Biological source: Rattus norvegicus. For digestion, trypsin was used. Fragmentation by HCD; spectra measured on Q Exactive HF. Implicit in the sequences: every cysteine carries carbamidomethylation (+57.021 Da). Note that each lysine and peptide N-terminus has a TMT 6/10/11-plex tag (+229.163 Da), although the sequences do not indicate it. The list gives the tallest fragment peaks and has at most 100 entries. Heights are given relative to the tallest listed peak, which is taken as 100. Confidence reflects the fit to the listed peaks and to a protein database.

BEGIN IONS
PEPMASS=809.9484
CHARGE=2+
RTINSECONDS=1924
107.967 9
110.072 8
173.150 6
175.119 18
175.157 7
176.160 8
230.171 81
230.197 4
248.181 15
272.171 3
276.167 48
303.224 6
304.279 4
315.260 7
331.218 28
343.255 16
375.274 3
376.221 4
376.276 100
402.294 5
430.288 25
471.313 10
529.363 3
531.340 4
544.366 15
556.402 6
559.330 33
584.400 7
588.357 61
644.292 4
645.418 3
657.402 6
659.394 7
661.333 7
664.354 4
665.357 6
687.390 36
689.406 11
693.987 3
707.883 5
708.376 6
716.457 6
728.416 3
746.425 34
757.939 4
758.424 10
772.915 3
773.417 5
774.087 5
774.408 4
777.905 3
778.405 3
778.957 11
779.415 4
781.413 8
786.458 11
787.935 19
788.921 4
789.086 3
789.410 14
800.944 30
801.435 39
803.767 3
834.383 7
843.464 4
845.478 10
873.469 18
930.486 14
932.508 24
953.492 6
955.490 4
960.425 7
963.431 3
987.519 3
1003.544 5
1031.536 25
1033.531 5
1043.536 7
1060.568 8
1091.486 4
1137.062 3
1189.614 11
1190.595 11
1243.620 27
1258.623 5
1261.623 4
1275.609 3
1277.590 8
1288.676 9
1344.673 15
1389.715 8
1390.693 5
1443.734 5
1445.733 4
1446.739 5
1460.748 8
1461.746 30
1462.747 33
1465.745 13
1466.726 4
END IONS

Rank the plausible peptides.
TVEQWGTPDK (near certain, 99%)

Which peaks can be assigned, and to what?
y1 +K = 376.276, y3 +PD = 588.357, y4 +T = 689.406, y5 +G = 746.425, y6 +W = 932.508, y7 +Q = 1060.568, y8 +E = 1189.614, y9 +V = 1288.676, b1 +T = 331.218, b2 +V = 430.288, b3 +E = 559.330, b4 +Q = 687.390, b5 +W = 873.469, b6 +G = 930.486, b7 +T = 1031.536, b9 +PD = 1243.620, y5-H2O = 728.416, y7-NH3 = 1043.536, a1 = 303.224, a2 = 402.294, a3 = 531.340, a4 = 659.394, a5 = 845.478, a7 = 1003.544, prec-H2O^2+ = 800.944, prec-NH3^2+ = 801.435, tag ion = 230.171